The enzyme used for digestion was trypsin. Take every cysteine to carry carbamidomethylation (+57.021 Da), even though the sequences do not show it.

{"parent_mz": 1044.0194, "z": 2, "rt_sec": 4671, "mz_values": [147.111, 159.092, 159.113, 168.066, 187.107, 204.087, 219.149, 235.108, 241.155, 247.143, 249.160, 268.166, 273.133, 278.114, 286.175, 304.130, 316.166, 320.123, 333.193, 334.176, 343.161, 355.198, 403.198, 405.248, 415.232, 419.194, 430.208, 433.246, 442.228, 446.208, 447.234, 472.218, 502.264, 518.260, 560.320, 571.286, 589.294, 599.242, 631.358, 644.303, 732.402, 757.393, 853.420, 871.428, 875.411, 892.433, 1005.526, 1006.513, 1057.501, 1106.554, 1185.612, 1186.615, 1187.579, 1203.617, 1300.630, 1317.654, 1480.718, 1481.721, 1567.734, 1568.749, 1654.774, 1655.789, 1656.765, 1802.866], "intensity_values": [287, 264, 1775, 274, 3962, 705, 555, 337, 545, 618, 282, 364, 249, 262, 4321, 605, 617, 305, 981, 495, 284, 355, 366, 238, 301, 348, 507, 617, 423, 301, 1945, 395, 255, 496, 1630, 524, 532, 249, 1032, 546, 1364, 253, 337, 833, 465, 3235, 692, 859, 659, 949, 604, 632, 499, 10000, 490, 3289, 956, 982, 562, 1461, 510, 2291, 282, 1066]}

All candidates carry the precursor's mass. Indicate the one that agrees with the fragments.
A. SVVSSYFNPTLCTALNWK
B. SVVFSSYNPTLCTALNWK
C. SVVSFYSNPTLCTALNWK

Option: B; peptide: SVVFSSYNPTLCTALNWK. b and y ions that find a matching peak: 13 for A, 17 for B and 14 for C.

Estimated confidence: 0.99
Ions assigned:
ion	m/z
y1	147.111
y2	333.193
y3	447.234
y4	560.320
y5	631.358
y6	732.402
y7	892.433
y8	1005.526
y9	1106.554
y10	1203.617
y11	1317.654
y12	1480.718
y13	1567.734
y14	1654.774
b2	187.107
b3	286.175
b4	433.246
y2-17	316.166
y3-17	430.208
y7-17	875.411
y10-18	1185.612
y10-17	1186.615
y11-17	1300.630
b3-18	268.166
b4-18	415.232
b5-18	502.264
b6-18	589.294
a2	159.113
a4	405.248
internal VF-28	219.149
internal FS	235.108
internal VF	247.143
internal YN	278.114
internal VFS	334.176
internal LCTA	446.208
internal PTLC	472.218
internal PTLCTA	644.303
immonium W	159.092
y12 13C	1481.721